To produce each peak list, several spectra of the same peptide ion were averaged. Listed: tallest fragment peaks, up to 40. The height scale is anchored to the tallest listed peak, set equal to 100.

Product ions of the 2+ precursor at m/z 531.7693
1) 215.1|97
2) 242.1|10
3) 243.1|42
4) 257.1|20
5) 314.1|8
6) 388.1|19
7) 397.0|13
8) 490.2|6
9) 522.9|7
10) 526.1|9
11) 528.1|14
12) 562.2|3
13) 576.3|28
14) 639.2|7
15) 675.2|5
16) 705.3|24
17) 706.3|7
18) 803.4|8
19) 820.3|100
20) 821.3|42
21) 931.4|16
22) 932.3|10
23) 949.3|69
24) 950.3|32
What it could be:
#1 IEDESTIQK | 99%
PTMs: none
Calculated mass: 1061.5241 Da
Backbone bonds with an ion: 5 of 8
Residues the ladder does not order: S5-T6, I7-K9
Peak labels:
* 215.1 = a2+
* 243.1 = b2+
* 257.1 = y2-H2O+
* 388.1 = y3+
* 522.9 = precursor-H2O++
* 576.3 = y5+
* 675.2 = b6+
* 705.3 = y6+
* 706.3 = y6+ isotope
* 803.4 = y7-NH3+
* 820.3 = y7+
* 821.3 = y7+ isotope
* 931.4 = y8-H2O+
* 949.3 = y8+
* 950.3 = y8+ isotope

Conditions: The material is from Zea mays. Fragmentation by HCD. Fragment tolerance: 0.5 m/z.